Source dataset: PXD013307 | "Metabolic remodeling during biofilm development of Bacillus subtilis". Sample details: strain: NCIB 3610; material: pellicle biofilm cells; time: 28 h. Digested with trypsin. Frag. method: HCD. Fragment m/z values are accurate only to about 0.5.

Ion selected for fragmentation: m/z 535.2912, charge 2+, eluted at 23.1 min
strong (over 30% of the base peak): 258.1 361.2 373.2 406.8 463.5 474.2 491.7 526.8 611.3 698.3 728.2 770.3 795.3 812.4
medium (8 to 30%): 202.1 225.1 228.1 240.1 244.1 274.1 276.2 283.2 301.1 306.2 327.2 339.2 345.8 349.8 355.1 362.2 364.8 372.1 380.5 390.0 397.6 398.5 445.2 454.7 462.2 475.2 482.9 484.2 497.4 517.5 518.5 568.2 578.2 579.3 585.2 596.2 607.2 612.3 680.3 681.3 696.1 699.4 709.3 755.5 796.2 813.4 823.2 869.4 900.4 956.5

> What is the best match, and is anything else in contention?
1. SGLNSHISVR: very strong

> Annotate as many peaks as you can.
  240.1 b3-H2O
  258.1 b3
  274.1 y2
  306.2 y5++
  349.8 y6++
  355.1 b4-NH3
  361.2 y3
  362.2 y3 iso1
  372.1 b4
  406.8 y7++
  463.5 y8++
  474.2 y4
  475.2 y4 iso1
  491.7 y9++
  526.8 p-H2O++
  578.2 b6-H2O
  596.2 b6
  611.3 y5
  612.3 y5 iso1
  681.3 y6-NH3 or a7
  698.3 y6
  699.4 y6 iso1
  709.3 b7
  812.4 y7
  813.4 y7 iso1

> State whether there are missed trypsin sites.
It has none.